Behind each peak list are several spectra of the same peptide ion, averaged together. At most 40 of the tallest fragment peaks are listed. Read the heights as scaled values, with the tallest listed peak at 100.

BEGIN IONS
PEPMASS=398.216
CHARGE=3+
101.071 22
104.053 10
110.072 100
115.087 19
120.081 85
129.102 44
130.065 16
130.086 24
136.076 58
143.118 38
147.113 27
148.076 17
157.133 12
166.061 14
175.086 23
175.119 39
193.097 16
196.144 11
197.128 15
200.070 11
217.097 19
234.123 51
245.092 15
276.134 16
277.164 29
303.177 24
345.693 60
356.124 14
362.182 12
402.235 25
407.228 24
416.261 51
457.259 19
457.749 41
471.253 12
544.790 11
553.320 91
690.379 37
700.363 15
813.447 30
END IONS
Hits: {"NFQIHHLQR": "99%"}
Modified residues: none
Theoretical neutral mass: 1191.6261 Da
Bond coverage: 6 of 8
Protein: Methylglyoxal reductase DkgA (dkgA, Q46857)
Protein's organism: Escherichia coli
Order not shown by the fragments: N1-Q3
Peak identities:
101.071 imm(Q)
110.072 imm(H)
120.081 imm(F)
175.119 y1
234.123 a2
245.092 b2-NH3
276.134 FQ internal
277.164 y4(2+)
303.177 y2
345.693 y5(2+)
362.182 a3
402.235 y6(2+)
416.261 y3
457.749 y7-NH3(2+)
553.320 y4
690.379 y5

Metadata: Sample from Escherichia coli. How were the ions fragmented? By HCD.